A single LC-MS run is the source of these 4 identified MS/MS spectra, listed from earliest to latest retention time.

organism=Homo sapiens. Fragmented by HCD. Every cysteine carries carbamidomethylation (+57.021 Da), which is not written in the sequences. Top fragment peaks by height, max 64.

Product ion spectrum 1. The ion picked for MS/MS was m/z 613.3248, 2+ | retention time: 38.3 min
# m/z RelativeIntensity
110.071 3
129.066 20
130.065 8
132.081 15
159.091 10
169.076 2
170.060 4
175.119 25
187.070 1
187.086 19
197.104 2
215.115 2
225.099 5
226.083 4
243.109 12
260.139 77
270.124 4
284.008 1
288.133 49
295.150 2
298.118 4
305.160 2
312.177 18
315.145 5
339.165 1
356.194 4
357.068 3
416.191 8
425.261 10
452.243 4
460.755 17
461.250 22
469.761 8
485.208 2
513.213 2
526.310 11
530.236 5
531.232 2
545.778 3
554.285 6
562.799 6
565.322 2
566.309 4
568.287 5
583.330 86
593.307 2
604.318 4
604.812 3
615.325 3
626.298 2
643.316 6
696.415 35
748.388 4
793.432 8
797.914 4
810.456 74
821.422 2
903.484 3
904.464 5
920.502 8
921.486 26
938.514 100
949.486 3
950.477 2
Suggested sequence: TWQNLGTLHR 0.99
From protein: Putative protein-lysine deacylase ABHD14B (ABHD14B, Q96IU4) | Residues: 47-56 | Neutral mass: 1224.635 Da | Order taken from the database: none
Peak identities:
y1+	175.119
y2+	312.177
y3+	425.261
y4+	526.310
y5+	583.330
y6+	696.415
y7+	810.456
y8+	938.514
y8++	469.761
y9++	562.799
b2+	288.133
b3+	416.191
b4+	530.236
b5+	643.316
y2-NH3+	295.150
y5-H2O+	565.322
y5-NH3+	566.309
y7-NH3+	793.432
y8-H2O+	920.502
y8-NH3+	921.486
y8-H2O++	460.755
y8-NH3++	461.250
y9-NH3++	554.285
b2-H2O+	270.124
b4-NH3+	513.213
a2+	260.139
a5+	615.325
p-H2O++	604.318
p-NH3++	604.812
int QN-CO	215.115
int QN	243.109
int WQ	315.145
int QNL	356.194
Imm-H	110.071
Imm-W	159.091

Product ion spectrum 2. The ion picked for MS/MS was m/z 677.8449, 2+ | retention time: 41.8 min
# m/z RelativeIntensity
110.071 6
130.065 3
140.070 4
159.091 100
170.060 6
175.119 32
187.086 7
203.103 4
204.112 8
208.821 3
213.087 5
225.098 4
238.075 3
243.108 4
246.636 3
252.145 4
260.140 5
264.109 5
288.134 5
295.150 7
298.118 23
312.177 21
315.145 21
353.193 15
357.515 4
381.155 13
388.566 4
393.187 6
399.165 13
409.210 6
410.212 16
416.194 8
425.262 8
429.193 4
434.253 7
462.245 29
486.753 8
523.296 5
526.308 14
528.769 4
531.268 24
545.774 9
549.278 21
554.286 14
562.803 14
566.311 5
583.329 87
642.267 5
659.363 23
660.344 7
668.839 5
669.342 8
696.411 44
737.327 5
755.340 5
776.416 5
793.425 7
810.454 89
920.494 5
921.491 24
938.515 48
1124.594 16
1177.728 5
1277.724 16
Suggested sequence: ETWQNLGTLHR 0.99
From protein: Putative protein-lysine deacylase ABHD14B (ABHD14B, Q96IU4) | Residues: 46-56 | Neutral mass: 1353.675 Da | Order taken from the database: E1-T2
Peak identities:
y1+	175.119
y2+	312.177
y3+	425.262
y4+	526.308
y5+	583.329
y6+	696.411
y7+	810.454
y8+	938.515
y9+	1124.594
y9++	562.803
y2-NH3+	295.150
y7-NH3+	793.425
y8-NH3+	921.491
y9-NH3++	554.286
b2-H2O+	213.087
b3-H2O+	399.165
b6-NH3+	755.340
a2+	203.103
p-H2O++	668.839
int QN	243.108
int TW-CO	260.140
int TW	288.134
int WQ	315.145
int TWQ	416.194
Imm-H	110.071
Imm-W	159.091
p-H2O++ iso1	669.342

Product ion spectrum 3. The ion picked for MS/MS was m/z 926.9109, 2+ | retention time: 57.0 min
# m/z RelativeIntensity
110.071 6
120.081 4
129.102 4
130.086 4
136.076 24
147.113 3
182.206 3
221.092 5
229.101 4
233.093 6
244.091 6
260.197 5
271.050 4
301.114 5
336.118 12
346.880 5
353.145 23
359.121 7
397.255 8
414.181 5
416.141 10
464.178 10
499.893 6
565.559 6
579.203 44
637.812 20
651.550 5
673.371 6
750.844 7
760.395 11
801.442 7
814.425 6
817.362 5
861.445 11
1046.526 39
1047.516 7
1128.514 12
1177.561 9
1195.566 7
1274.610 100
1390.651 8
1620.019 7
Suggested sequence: YGDQDPMGQTSFEHLK 0.99
From protein: Putative protein-lysine deacylase ABHD14B (ABHD14B, Q96IU4) | Residues: 158-173 | Neutral mass: 1851.807 Da | Order taken from the database: Y1-G2, G8-Q9, F12-E13
Peak identities:
y1+	147.113
y2+	260.197
y3+	397.255
y5+	673.371
y6+	760.395
y7+	861.445
y9+	1046.526
y10+	1177.561
y11+	1274.610
y11++	637.812
b2+	221.092
b3+	336.118
b4+	464.178
b5+	579.203
y1-H2O+	129.102
y1-NH3+	130.086
y13-NH3++	750.844
int PM	229.101
int DQ	244.091
int GDQ	301.114
int DQD	359.121
int PMGQ	414.181
int GDQD	416.141
Imm-H	110.071
Imm-F	120.081
Imm-Y	136.076

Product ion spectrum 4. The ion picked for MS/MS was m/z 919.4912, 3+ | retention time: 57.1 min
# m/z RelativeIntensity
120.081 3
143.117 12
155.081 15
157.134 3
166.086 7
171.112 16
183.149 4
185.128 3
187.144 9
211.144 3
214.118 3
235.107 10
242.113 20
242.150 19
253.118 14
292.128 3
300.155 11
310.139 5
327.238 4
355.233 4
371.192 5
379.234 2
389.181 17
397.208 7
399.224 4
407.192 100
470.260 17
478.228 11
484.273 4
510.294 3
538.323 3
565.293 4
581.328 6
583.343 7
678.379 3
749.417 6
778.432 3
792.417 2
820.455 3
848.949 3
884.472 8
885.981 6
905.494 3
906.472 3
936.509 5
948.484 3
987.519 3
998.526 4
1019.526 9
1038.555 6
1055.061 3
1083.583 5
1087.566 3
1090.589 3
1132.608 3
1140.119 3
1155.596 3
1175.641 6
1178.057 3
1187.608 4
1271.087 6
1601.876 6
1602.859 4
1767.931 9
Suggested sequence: AVAIDLPGLGHSKEAAAPAPIGELAPGSF 0.90
From protein: Putative protein-lysine deacylase ABHD14B (ABHD14B, Q96IU4) | Residues: 64-92 | Neutral mass: 2755.452 Da | Order taken from the database: A1-V2, P7-A17, P18-A19, P20-E23
Peak identities:
y1+	166.086
y2+	253.118
y3+	310.139
y4+	407.192
y5+	478.228
y10+	987.519
y12+	1155.596
y23++	1087.566
b2+	171.112
b3+	242.150
b4+	355.233
b5+	470.260
b6+	583.343
b17+	1601.876
b23++	1083.583
b24++	1140.119
b25++	1175.641
y2-H2O+	235.107
y3-H2O+	292.128
y4-H2O+	389.181
a2+	143.117
a4+	327.238
int PG	155.081
int AI-CO	157.134
int LP-CO	183.149
int AI	185.128
int LP	211.144
int AAA	214.118
int PGS	242.113
int AID	300.155
int GELA	371.192
int PAPI	379.234
int PIGE	397.208
int VAID	399.224
int PIGEL	510.294
int PAPIGE	565.293
int PIGELA	581.328
Imm-F	120.081